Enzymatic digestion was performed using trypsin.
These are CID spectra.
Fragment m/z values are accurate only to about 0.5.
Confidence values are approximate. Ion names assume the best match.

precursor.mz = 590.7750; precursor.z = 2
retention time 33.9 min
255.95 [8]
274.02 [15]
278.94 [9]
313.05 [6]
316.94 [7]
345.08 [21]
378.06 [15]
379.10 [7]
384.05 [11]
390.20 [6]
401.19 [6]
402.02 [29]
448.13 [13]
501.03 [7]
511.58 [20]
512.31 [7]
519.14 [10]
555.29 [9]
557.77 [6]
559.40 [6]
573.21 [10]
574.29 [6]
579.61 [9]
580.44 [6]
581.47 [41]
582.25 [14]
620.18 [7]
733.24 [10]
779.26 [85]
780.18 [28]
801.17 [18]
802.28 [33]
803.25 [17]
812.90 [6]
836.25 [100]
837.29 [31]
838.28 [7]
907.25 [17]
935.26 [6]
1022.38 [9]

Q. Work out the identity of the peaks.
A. 255.95: b3-H2O, 274.02: b3, 316.94: a4, 345.08: b4 or y3, 384.05: b5-H2O, 390.20: y7++, 402.02: b5, 448.13: y4, 511.58: y10++, 519.14: y5, 555.29: y11++, 581.47: prec-H2O++, 733.24: b8, 779.26: y7, 780.18: y7 iso1, 836.25: y8 or b9, 907.25: y9, 935.26: b10, 1022.38: y10

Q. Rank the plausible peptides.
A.
- ASDAGPYACVAR (confidence 0.99)

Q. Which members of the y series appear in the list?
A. y4, y5, y7, y9, y10 and y11.

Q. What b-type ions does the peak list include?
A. b3, b5, b8 and b10.

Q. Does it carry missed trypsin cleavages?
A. Missed sites: 0.